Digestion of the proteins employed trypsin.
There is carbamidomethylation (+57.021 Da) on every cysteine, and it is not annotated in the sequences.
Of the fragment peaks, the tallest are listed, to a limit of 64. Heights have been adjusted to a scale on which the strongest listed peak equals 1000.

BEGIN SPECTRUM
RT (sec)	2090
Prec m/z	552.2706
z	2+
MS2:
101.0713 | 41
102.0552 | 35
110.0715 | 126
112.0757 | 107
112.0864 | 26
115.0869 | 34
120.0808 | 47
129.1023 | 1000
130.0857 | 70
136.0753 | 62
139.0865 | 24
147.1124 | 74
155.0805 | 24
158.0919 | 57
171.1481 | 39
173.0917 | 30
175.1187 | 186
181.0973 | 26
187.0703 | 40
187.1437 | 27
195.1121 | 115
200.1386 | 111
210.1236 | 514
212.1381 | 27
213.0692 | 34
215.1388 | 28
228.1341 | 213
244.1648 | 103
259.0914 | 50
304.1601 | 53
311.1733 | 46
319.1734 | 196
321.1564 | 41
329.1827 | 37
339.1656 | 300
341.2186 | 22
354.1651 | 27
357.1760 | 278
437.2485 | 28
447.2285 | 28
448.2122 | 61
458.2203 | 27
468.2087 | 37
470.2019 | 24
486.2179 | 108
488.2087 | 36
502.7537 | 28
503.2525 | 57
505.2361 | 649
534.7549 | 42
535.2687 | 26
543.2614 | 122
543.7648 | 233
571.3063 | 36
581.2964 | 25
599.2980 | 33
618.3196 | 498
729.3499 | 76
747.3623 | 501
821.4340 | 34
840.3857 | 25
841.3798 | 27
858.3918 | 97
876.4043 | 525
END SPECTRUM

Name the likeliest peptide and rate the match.
(fo)-AKEELGEGSR
How sure: strong

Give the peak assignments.
175.1187 = y1, 319.1734 = y3, 448.2122 = y4, 505.2361 = y5, 618.3196 = y6, 747.3623 = y7, 876.4043 = y8, 502.7537 = y9²⁺, 228.1341 = b2, 357.1760 = b3, 486.2179 = b4, 599.2980 = b5, 158.0919 = y1-NH3, 488.2087 = y5-NH3, 729.3499 = y7-H2O, 858.3918 = y8-H2O, 210.1236 = b2-H2O, 339.1656 = b3-H2O, 468.2087 = b4-H2O, 581.2964 = b5-H2O, 200.1386 = a2, 329.1827 = a3, 458.2203 = a4, 571.3063 = a5, 543.2614 = parent-H2O²⁺, 187.0703 = GE internal, 259.0914 = EE internal, 102.0552 = immonium E, 112.0864 = immonium R-NH3

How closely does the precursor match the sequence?
The error is +1.1 ppm relative to the theoretical m/z of 552.2700.